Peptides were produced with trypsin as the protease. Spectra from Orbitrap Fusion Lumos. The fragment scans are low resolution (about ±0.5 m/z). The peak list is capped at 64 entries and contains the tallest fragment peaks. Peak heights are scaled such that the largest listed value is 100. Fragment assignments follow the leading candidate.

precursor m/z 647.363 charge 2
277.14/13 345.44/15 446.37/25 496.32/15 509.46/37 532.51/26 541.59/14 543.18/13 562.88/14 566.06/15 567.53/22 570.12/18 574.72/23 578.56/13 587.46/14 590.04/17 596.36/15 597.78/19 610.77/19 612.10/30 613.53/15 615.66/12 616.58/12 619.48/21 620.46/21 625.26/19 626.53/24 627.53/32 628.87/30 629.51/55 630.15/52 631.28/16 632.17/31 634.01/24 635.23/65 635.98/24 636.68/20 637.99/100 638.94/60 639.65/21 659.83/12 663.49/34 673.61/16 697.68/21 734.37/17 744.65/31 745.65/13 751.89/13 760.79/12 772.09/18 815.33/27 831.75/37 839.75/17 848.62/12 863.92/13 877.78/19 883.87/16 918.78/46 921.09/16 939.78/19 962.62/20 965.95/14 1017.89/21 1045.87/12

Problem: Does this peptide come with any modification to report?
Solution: No, there is none to report.

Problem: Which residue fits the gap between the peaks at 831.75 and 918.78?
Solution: gap=87.03; residue=serine (S); residue mass=87.03

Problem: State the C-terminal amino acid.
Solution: Residue: arginine (R).

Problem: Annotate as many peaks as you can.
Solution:
  345.44 y(3)
  673.61 y(6)
  744.65 y(7)
  831.75 y(8)
  918.78 y(9)
  1017.89 y(10)
  509.46 y(10)²⁺
  848.62 b(8)
  532.51 b(5)-H2O
  637.99 prec-H2O²⁺
  745.65 y(7) M+1

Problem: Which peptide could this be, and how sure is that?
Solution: LYVSSAQVTIGR, probability 99%

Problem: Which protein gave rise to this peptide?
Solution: MACPF domain-containing protein (SELMODRAFT_95546, D8RL17), residues 342 to 353 (shared; other genes: 1).

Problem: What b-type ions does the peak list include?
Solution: b8.

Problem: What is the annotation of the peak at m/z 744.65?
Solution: Identity of m/z 744.65: y(7) - the last 7 residues (AQVTIGR), charge 1+.

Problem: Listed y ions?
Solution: y3, y6, y7, y8, y9 and y10.